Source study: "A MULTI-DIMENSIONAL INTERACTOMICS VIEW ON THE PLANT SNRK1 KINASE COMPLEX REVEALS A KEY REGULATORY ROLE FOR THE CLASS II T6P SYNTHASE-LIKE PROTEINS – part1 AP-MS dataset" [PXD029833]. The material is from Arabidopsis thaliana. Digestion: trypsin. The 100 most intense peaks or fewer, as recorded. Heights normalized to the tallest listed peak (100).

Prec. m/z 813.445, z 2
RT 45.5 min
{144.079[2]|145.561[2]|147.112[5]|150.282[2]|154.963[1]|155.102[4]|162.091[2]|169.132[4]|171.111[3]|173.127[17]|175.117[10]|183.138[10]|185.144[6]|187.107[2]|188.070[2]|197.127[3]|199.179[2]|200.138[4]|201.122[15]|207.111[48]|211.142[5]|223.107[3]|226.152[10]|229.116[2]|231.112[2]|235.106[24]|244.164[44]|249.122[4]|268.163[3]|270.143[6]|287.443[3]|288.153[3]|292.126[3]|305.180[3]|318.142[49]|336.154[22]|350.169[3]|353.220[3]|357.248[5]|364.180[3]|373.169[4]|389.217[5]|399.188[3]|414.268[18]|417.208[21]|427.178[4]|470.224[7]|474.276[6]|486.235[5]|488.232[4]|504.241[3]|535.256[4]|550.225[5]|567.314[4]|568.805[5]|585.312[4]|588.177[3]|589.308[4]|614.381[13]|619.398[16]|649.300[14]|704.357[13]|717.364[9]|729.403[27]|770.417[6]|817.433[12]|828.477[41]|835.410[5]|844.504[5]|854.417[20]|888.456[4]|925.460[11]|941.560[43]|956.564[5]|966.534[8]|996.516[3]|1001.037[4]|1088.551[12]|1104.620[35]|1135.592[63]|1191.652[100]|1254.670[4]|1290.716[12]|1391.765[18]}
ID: SFTVSYLVDSLGLPK (0.99)
Explained intensity: 64%
Precursor neutral mass: 1624.875 Da
Order not shown by the fragments: S1-F2, S10-L11
Interpreted peaks: 147.112 is y1, 171.111 is LG internal, 173.127 is TV-CO internal, 187.107 is VS internal, 201.122 is TV internal, 207.111 is a2, 211.142 is LP internal, 226.152 is y2-H2O, 231.112 is FT-H2O internal, 235.106 is b2, 244.164 is y2, 249.122 is FT internal, 268.163 is GLP internal, 270.143 is TVS-H2O internal, 288.153 is TVS internal, 318.142 is b3-H2O, 336.154 is b3, 350.169 is VSY internal, 357.248 is y3, 373.169 is DSLG internal, 414.268 is y4, 417.208 is b4-H2O, 504.241 is b5-H2O, 614.381 is y6, 729.403 is y7, 828.477 is y8, 941.560 is y9, 1104.620 is y10, 1191.652 is y11, 1290.716 is y12, 1391.765 is y13